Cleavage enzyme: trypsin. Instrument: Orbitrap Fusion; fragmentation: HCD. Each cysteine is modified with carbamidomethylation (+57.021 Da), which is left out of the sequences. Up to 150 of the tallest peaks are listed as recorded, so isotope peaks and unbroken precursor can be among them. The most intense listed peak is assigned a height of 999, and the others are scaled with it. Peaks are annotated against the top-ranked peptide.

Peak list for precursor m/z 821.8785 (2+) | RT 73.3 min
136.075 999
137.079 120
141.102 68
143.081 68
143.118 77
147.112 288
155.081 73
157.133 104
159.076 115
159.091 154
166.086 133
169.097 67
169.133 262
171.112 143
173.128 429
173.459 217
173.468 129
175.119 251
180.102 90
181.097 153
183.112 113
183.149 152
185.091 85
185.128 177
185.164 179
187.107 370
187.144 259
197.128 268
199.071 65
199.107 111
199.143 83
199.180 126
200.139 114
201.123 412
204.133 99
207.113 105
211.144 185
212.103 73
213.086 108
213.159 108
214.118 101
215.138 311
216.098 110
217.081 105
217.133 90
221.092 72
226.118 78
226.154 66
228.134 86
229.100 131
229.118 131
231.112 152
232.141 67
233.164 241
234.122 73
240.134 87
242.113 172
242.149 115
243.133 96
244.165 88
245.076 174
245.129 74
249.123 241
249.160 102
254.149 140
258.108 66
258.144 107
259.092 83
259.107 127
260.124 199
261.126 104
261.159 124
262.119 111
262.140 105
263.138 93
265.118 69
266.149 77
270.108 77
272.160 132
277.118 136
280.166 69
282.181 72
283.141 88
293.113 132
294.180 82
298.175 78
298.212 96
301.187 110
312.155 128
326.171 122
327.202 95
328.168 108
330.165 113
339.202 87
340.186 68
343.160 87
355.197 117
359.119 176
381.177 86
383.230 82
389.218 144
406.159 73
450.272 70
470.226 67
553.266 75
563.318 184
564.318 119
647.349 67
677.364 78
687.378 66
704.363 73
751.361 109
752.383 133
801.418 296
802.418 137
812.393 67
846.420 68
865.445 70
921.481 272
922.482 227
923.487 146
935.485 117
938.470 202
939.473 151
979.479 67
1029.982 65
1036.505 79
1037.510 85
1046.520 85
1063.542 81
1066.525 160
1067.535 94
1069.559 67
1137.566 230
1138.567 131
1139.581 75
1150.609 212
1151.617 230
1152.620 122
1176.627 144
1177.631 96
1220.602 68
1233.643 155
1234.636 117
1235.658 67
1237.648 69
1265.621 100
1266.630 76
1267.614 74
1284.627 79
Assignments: 175.119 y1 +R, 752.383 y6, 938.470 y7 +W, 1066.525 y8 +Q, 1137.566 y9 +A, 1284.627 y10 +F, 245.076 b2 +DE, 359.119 b3 +N, 1267.614 y10-NH3, 217.081 a2, 136.075 imm. Y, 159.091 imm. W, 137.079 imm. Y M+1, 939.473 y7 M+1, 1067.535 y8 M+1, 1138.567 y9 M+1
Interpretation: DENFAQWYTDVVR, 99%
Modified residues: none
Formula: C74H103N19O24
Theoretical neutral mass: 1641.7423 Da
Matched intensity: 16%
Cleavages seen: 7 of 12
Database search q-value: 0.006
Measured neutral mass: 1641.742 Da